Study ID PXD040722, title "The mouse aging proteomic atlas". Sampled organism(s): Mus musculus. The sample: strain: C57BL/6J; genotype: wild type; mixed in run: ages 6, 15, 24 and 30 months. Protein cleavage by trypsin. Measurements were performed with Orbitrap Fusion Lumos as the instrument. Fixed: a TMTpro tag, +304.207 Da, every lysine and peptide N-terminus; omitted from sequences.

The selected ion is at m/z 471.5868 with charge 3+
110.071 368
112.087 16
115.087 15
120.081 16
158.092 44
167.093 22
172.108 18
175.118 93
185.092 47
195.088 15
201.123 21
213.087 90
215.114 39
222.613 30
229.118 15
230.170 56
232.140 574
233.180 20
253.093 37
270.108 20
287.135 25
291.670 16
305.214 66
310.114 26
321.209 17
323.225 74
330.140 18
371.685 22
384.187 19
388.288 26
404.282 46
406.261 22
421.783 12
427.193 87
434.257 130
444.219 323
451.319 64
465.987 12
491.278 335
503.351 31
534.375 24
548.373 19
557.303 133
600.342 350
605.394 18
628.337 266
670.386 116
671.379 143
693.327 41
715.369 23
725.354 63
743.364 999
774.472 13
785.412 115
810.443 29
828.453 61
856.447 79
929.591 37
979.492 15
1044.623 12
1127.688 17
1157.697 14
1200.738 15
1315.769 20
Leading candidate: EGHDLLPDGR
Probability: 99%
Runners-up: none in contention
PTMs: only the fixed ones; Molecular formula: C54[13C]7H98N16[15N]2O20; Calculated mass: 1411.7380 Da; Intensity explained: 84%; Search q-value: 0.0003; Source protein: Matrilin-4 (Matn4, O89029); Location: 327-336; Species: Mus musculus; Stretches of unproven order: P7-D8
Assigned peaks: {"110.07": "imm H", "112.09": "imm R-NH3", "158.09": "y1-NH3+", "167.09": "internal GH-CO", "175.12": "y1+", "185.09": "internal PD-CO", "195.09": "internal GH", "201.12": "internal DL-CO", "213.09": "internal PD", "215.11": "y2-NH3+", "222.61": "y4++", "229.12": "internal DL", "232.14": "y2+", "253.09": "internal HD", "270.11": "internal PDG", "305.21": "tag ion", "310.11": "internal GHD", "330.14": "y3-NH3+", "406.26": "a1+", "427.19": "y4-NH3+", "434.26": "b1+", "444.22": "y4+", "491.28": "b2+", "557.30": "y5+", "600.34": "a3+", "628.34": "b3+", "670.39": "y6+", "715.37": "a4+", "725.35": "b4-H2O+", "743.36": "b4+", "785.41": "y7+", "828.45": "a5+", "856.45": "b5+", "979.49": "y9+"}